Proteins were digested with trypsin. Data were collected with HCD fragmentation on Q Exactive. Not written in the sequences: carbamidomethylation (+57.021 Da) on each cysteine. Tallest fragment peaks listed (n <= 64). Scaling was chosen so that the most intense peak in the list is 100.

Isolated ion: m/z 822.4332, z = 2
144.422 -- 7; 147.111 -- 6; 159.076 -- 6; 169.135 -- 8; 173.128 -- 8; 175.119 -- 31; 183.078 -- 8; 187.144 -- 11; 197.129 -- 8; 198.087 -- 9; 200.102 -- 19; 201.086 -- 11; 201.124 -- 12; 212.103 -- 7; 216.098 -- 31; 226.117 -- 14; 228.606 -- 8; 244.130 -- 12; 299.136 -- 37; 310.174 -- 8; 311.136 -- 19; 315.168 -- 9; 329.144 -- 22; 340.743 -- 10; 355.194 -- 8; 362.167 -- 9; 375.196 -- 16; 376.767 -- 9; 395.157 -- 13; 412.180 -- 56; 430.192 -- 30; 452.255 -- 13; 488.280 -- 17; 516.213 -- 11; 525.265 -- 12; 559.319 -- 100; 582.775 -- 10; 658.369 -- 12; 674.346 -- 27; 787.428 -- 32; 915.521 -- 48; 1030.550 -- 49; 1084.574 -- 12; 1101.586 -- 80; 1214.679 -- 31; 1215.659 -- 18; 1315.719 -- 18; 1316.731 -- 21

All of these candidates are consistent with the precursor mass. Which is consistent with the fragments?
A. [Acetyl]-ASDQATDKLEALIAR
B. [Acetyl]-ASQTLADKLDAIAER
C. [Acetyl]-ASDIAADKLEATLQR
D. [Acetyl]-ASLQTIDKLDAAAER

Option: B; peptide: [Acetyl]-ASQTLADKLDAIAER. Matched b and y ions stand at 3 for A, 15 for B, 3 for C and 4 for D.

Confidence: 0.99
What each peak is: y1 at 175.119 | b2-H2O at 183.078 | int(SQ-H2O) at 198.087 | b2 at 201.086 | int(SQ) at 216.098 | int(DK) at 244.130 | b3-H2O at 311.136 | b3 at 329.144 | y3 at 375.196 | b4-H2O at 412.180 | b4 at 430.192 | y4 at 488.280 | b5-H2O at 525.265 | y5 at 559.319 | y12(2+) at 658.369 | y6 at 674.346 | y7 at 787.428 | y8 at 915.521 | y9 at 1030.550 | y10 at 1101.586 | y11 at 1214.679 | y12 at 1315.719 | y12 isotope at 1316.731